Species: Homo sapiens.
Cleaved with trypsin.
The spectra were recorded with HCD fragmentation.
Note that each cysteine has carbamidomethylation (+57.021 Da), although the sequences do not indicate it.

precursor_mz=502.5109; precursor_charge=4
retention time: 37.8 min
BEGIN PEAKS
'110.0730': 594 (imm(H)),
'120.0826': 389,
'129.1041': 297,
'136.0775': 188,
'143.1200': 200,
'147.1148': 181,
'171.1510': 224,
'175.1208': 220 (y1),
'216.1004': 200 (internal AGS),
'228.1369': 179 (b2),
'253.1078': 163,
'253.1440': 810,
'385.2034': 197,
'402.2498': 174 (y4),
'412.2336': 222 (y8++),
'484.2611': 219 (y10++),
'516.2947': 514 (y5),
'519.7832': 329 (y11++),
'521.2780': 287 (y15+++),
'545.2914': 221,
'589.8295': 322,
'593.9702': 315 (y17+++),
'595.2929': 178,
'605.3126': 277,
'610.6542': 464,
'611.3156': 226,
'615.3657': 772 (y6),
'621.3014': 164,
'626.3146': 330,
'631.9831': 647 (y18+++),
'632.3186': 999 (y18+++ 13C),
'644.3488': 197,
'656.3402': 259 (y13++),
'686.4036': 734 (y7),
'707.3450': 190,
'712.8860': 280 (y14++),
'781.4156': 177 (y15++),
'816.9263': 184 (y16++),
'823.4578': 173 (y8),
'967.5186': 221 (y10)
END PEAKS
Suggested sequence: INM[Oxidation]AHLCIAGSHAVNGVAR (confidence 0.90)
Calculated monoisotopic mass: 2005.9938 Da
Explained intensity: 60%